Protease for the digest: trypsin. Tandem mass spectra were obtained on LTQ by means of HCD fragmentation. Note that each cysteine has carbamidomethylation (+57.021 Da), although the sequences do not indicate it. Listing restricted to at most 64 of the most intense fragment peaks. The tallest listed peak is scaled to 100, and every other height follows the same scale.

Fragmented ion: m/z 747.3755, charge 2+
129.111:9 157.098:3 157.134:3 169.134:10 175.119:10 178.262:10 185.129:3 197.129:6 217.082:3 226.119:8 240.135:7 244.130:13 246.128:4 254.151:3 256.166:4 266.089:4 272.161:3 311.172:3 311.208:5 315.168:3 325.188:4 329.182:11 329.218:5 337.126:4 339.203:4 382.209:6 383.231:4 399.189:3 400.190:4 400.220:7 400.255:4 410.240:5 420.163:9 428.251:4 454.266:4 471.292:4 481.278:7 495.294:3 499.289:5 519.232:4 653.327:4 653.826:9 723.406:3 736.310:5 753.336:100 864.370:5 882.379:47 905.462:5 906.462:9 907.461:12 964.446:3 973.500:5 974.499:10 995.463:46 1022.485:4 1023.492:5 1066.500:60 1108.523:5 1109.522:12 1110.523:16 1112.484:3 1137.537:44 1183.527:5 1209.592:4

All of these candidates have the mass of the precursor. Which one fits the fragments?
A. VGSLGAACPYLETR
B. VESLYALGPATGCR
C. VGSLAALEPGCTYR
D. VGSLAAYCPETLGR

C (VGSLAALEPGCTYR).

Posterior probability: 99%
Annotated peaks: 157.098 = b2; 157.134 = int LA-CO; 175.119 = y1; 185.129 = int LA; 226.119 = b3-H2O; 244.130 = b3; 254.151 = int SLA-H2O; 256.166 = int LAA; 272.161 = int SLA; 329.182 = int GSLA; 339.203 = b4-H2O; 400.255 = a5; 410.240 = b5-H2O; 428.251 = b5; 471.292 = a6; 481.278 = b6-H2O; 499.289 = b6; 723.406 = b8-H2O; 736.310 = y6-NH3; 753.336 = y6; 864.370 = y7-H2O; 882.379 = y7; 995.463 = y8; 1066.500 = y9; 1137.537 = y10